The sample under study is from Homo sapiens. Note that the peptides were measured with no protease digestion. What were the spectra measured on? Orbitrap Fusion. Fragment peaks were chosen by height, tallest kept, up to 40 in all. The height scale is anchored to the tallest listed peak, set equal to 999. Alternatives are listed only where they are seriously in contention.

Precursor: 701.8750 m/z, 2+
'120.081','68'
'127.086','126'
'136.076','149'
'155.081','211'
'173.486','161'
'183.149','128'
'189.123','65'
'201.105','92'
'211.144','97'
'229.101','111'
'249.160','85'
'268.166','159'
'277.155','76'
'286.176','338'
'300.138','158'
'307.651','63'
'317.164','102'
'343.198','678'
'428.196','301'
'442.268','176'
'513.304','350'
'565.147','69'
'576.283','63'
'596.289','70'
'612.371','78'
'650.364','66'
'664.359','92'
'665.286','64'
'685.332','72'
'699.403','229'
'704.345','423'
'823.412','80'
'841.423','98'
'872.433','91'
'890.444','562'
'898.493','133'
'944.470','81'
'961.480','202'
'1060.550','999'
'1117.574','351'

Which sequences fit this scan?
YLPMAQSVAVGPLG (0.99)

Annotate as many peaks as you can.
* 127.086 = int. GP-CO
* 136.076 = imm Y
* 155.081 = int. GP
* 183.149 = int. LP-CO
* 189.123 = y2
* 201.105 = int. PM-CO
* 211.144 = int. LP
* 229.101 = int. PM
* 249.160 = a2
* 268.166 = y3-H2O
* 277.155 = b2
* 286.176 = y3
* 300.138 = int. PMA
* 343.198 = y4
* 428.196 = int. PMAQ
* 442.268 = y5
* 513.304 = y6
* 576.283 = b5
* 612.371 = y7
* 699.403 = y8
* 704.345 = b6
* 872.433 = b8-H2O
* 890.444 = b8
* 898.493 = y10
* 961.480 = b9
* 1060.550 = b10
* 1117.574 = b11

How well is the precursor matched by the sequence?
The error is +2.0 ppm relative to the theoretical m/z of 701.8736.

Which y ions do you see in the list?
y2, y3, y4, y5, y6, y7, y8 and y10.

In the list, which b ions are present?
b2, b5, b6, b8, b9, b10 and b11.

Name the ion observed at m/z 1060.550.
You are looking at b10 at m/z 1060.550, which corresponds to the first 10 residues (YLPMAQSVAV), charge 1+.